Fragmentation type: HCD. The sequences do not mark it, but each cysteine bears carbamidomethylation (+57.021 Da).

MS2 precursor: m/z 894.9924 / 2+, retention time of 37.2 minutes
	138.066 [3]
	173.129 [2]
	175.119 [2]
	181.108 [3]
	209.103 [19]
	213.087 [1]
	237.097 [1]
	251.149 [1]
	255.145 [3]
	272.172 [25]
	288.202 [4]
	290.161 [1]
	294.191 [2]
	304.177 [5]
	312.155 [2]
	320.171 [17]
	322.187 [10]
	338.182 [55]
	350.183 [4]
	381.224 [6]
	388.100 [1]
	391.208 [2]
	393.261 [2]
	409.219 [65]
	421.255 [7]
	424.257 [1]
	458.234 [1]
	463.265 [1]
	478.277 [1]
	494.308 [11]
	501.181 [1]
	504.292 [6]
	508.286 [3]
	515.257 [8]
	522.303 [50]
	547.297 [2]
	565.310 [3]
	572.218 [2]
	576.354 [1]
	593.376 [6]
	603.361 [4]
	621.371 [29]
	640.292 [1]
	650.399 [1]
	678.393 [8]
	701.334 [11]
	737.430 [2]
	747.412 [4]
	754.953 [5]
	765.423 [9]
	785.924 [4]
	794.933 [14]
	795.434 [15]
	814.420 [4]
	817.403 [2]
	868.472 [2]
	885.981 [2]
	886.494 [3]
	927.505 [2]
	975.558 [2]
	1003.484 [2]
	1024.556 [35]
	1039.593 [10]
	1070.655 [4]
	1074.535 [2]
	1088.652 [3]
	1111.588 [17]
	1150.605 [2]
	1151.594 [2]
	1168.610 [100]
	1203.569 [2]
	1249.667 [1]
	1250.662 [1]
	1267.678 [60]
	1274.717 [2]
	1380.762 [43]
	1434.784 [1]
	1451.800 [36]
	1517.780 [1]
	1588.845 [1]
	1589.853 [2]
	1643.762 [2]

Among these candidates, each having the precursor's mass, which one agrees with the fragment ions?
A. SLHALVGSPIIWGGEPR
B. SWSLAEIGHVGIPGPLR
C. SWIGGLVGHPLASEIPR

Answer: A (SLHALVGSPIIWGGEPR). Ion matches (b and y): 24 for A, 3 for B and 2 for C.

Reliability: 99%
Peak identities:
173.129 → a2
175.119 → y1
181.108 → internal HA-CO
209.103 → internal HA
251.149 → internal LH
255.145 → y2-NH3
272.172 → y2
320.171 → b3-H2O
322.187 → internal LHA
338.182 → b3
381.224 → a4
391.208 → b4-H2O
409.219 → b4
421.255 → internal HALV
458.234 → y4
494.308 → a5
504.292 → b5-H2O
515.257 → y5
522.303 → b5
547.297 → y10-H2O^2+
593.376 → a6
603.361 → b6-H2O
621.371 → b6
650.399 → a7
678.393 → b7
701.334 → y6
737.430 → a8
747.412 → b8-H2O
765.423 → b8
785.924 → y15-H2O^2+
794.933 → y15^2+
795.434 → y15^2+ isotope
814.420 → y7
885.981 → parent-H2O^2+
927.505 → y8
975.558 → b10
1024.556 → y9
1088.652 → b11
1111.588 → y10
1150.605 → y11-H2O
1151.594 → y11-NH3
1168.610 → y11
1249.667 → y12-H2O
1250.662 → y12-NH3
1267.678 → y12
1274.717 → b12
1380.762 → y13
1434.784 → y14-NH3
1451.800 → y14
1588.845 → y15
1589.853 → y15 isotope